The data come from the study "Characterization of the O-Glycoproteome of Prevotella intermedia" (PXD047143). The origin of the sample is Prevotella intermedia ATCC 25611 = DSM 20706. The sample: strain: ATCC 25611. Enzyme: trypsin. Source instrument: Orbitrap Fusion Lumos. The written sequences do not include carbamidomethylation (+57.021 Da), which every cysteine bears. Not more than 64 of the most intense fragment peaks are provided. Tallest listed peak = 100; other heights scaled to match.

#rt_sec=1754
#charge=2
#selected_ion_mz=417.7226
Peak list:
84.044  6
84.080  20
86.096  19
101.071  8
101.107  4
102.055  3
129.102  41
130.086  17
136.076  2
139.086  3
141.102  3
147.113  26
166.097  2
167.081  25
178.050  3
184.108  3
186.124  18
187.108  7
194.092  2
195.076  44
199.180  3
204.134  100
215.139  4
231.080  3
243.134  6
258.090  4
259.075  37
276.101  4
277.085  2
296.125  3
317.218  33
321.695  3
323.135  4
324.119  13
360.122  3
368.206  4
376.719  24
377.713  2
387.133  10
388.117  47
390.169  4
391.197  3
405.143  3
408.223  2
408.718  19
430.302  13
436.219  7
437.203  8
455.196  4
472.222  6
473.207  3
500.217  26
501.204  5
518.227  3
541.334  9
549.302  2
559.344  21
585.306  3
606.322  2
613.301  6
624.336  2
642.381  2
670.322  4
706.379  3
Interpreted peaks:
- y1, 147.113
- y2, 204.134
- y3, 317.218
- y4, 430.302
- y5, 559.344
- y6, 706.379
- b2, 276.101
- b3, 405.143
- b4, 518.227
- y1-H2O, 129.102
- y1-NH3, 130.086
- y2-H2O, 186.124
- y2-NH3, 187.108
- y5-H2O, 541.334
- y6-CH4SO, 642.381
- b2-H2O, 258.090
- b2-NH3, 259.075
- b3-H2O, 387.133
- b3-NH3, 388.117
- b4-H2O, 500.217
- b4-NH3, 501.204
- b5-H2O, 613.301
- b6-CH4SO, 624.336
- b6-H2O, 670.322
- a1, 101.071
- prec-H2O++, 408.718
- internal EL-CO, 215.139
- internal EL, 243.134
- internal M[+15.9949]E, 277.085
- internal M[+15.9949]EL, 390.169
- immonium E-H2O, 84.044
- immonium K-NH3, 84.080
- immonium L/I, 86.096
- immonium K, 101.107
- immonium E, 102.055
Suggested sequence: QM[+15.9949]ELIGK
Posterior probability: 99%
Modified residues: oxidation on M2; Theoretical neutral mass: 833.4317 Da; Explained intensity: 74%; Bond coverage: 6 of 6; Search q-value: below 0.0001; Taxon: Prevotella intermedia; Observed mass: 833.431 Da